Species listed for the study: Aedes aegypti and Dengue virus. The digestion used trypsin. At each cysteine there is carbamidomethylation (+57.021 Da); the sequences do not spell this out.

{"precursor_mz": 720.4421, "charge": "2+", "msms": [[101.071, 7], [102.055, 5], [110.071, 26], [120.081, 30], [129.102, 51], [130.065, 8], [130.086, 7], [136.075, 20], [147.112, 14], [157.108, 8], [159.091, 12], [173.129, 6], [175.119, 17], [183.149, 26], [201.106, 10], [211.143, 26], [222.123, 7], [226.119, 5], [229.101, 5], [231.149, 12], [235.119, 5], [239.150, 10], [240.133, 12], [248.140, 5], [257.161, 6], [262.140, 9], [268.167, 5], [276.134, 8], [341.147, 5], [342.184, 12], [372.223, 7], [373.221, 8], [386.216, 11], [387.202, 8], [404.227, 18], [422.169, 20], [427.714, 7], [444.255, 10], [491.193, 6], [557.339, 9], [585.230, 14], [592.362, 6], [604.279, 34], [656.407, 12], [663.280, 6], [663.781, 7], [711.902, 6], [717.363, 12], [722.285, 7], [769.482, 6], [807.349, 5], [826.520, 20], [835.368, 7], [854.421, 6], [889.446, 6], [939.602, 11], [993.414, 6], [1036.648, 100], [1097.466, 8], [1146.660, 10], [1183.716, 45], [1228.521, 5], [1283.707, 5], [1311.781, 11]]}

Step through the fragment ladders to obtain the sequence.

Taking the precursor at m/z 720.4421 with its charge of 2+, we get a neutral mass of 1438.870 Da.

y series, C-terminal end first, starting from the mass of water plus a proton (19.018):
y1 175.119: +156.101 = R
y3 373.221: +198.102 = a gap that may be P + T (this step gives no order)
y4 444.255: +71.034 = A
y5 557.339: +113.084 = L/I
y6 656.407: +99.068 = V
y7 769.482: +113.075 = L/I
y8 826.520: +57.038 = G
y9 939.602: +113.082 = L/I
y10 1036.648: +97.046 = P
y11 1183.716: +147.068 = F
y12 1311.781: +128.065 = Q
What remains between the final y ion and the whole peptide (MH+)? 128.10 = K

From the N-terminus, the b series, with one proton (1.007) as its origin:
b2 257.161: +256.154 = a gap that may be K + Q (this step gives no order)
b3 404.227: +147.066 = F

From these steps alone: KQFPLGLVLA{198.102}R. Leu and Ile weigh the same, so both are written L.

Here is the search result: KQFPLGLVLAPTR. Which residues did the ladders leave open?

198.102: PT, 198.100 by calculation
Calculated mass 1438.866 Da; observed 1438.870 Da.

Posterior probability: 0.99
Annotated peaks: {"y1": 175.119, "y3": 373.221, "y4": 444.255, "y5": 557.339, "y6": 656.407, "y7": 769.482, "y8": 826.520, "y9": 939.602, "y10": 1036.648, "y11": 1183.716, "y11 2+": 592.362, "y12": 1311.781, "b2": 257.161, "b3": 404.227, "y1-H2O": 157.108, "b2-H2O": 239.150, "b2-NH3": 240.133, "b3-H2O": 386.216, "b3-NH3": 387.202, "internal-PL-CO": 183.149, "internal-PL": 211.143, "internal-QF-CO": 248.140, "internal-PLG": 268.167, "internal-QF": 276.134, "imm. Q": 101.071, "imm. F": 120.081}